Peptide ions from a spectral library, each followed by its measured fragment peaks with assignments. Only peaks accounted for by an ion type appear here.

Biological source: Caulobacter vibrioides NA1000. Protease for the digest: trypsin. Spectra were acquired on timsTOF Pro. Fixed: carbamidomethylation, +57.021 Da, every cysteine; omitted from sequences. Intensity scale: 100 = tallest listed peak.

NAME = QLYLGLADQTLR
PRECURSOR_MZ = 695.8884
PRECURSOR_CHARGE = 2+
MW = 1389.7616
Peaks
225.126 4 b2-NH3
242.146 14 b2
271.171 3 y2-NH3
288.202 4 y2
387.201 9 b3-H2O
388.185 14 b3-NH3
389.244 3 y3
405.211 19 b3
500.286 4 b4-H2O
501.272 20 b4-NH3
517.302 24 y4
547.323 3 a5
558.291 26 b5-NH3
575.314 15 b5
632.332 47 y5
671.377 3 b6-NH3
703.372 35 y6
816.453 22 y7
856.455 4 b8-H2O
873.474 100 y8
969.531 3 y9-NH3
986.562 62 y9
1131.623 2 y10-H2O
1149.623 43 y10
P(correct): 0.99